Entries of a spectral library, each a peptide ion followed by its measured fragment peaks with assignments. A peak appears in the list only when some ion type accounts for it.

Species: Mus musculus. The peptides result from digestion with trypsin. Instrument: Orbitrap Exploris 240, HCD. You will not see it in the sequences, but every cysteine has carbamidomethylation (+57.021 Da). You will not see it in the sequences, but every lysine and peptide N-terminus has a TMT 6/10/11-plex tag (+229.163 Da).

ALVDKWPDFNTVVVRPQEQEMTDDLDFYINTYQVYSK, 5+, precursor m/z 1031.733
120.081 : 75 <imm(F)>
136.076 : 85 <imm(Y)>
198.087 : 6 <NT-H2O internal>
216.098 : 14 <NT internal>
228.134 : 7 <IN internal>
230.170 : 17 <cleaved tag>
292.129 : 7 <YQ internal>
376.276 : 29 <y1>
463.308 : 45 <y2>
586.365 : 20 <b6²⁺>
626.371 : 100 <y3>
628.385 : 16 <b4>
692.405 : 34 <b8²⁺>
725.439 : 46 <y4>
733.761 : 6 <b15³⁺>
836.472 : 10 <y5-NH3>
853.498 : 42 <y5>
873.485 : 8 <b11²⁺>
894.500 : 6 <b19³⁺>
923.020 : 8 <b12²⁺>
937.512 : 23 <b20³⁺>
972.553 : 9 <b13²⁺>
981.191 : 11 <b21³⁺>
1014.876 : 10 <b22³⁺>
1016.559 : 22 <y6>
1053.219 : 8 <b23³⁺>
1053.552 : 20 <b23³⁺ M+1>
1091.557 : 33 <b24³⁺>
1091.894 : 76 <b24³⁺ M+1>
1100.138 : 6 <b15²⁺>
1117.611 : 11 <y7>
1167.598 : 67 <b26³⁺>
1214.630 : 8 <y8-NH3>
1216.624 : 17 <b27³⁺>
1231.651 : 14 <y8>
How sure: high, 99%

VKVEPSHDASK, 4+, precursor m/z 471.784
110.071 : 100 <imm(H)>
230.169 : 27 <cleaved tag>
253.093 : 5 <HD internal>
343.751 : 4 <b2²⁺>
376.275 : 18 <y1>
393.286 : 8 <b3²⁺>
393.720 : 5 <y5²⁺>
412.589 : 3 <b7³⁺>
450.931 : 22 <b8³⁺>
457.808 : 36 <b4²⁺>
463.308 : 25 <y2>
506.334 : 12 <b5²⁺>
534.345 : 30 <y3>
540.845 : 21 <b6-H2O²⁺>
549.850 : 55 <b6²⁺>
631.362 : 3 <y4-H2O>
649.373 : 31 <y4>
675.896 : 3 <b8²⁺>
How sure: high, 99%